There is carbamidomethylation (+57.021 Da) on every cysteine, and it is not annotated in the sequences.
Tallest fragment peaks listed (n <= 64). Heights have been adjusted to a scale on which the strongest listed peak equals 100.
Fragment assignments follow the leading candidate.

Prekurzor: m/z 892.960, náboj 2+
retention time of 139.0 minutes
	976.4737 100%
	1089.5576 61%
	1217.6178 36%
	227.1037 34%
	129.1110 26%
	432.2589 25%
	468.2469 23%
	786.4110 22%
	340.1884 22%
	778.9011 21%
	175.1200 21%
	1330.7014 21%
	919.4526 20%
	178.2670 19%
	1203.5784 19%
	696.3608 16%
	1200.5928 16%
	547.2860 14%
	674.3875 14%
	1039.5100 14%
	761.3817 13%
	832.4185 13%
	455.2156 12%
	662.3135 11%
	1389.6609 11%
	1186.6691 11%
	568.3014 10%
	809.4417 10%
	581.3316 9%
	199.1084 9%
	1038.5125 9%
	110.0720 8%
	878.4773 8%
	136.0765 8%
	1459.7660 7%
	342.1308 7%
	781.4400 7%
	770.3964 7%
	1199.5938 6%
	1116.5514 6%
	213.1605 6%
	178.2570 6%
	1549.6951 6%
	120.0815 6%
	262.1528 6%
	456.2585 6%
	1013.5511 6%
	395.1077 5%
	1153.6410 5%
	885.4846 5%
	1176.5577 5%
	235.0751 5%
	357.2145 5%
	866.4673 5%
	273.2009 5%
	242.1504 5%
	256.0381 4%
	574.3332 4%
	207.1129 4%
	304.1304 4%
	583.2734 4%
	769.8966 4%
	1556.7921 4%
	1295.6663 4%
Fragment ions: y1 175.1200 | y2 262.1528 | y4 432.2589 | y5 547.2860 | y6 662.3135 | y7 761.3817 | y8 832.4185 | y9 919.4526 | y10 976.4737 | y11 1089.5576 | y12 1217.6178 | y13 1330.7014 | y15 1556.7921 | y15(2+) 778.9011 | b4 455.2156 | b5 568.3014 | b6 696.3608 | b7 809.4417 | b8 866.4673 | y12-NH3 1200.5928 | y15-H2O(2+) 769.8966 | y15-NH3(2+) 770.3964 | int. PE-CO 199.1084 | int. PE 227.1037 | int. LQ 242.1504 | int. PEL 340.1884 | int. DPE 342.1308 | int. PELQ 468.2469 | int. PELQL 581.3316
Possible sequences:
#1 LDPELQLGSAVDDGISR, 99%
Modified residues: none; Molecular formula: C75H125N21O29; Monoisotopic mass: 1783.8952 Da; Matched intensity: 66%; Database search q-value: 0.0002; Protein match: Alpha-1,4-glucan:maltose-1-phosphate maltosyltransferase (glgE, Q2JZ19); Observed mass: 1783.905 Da

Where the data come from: Sample from Rhizobium etli CFN 42. Sample details: strain: CFN42; material: bacteroids from root nodules; setting: symbiosis with Phaseolus vulgaris; time: 18 days post-inoculation. The protease used was trypsin. Run on LTQ, fragmented with HCD.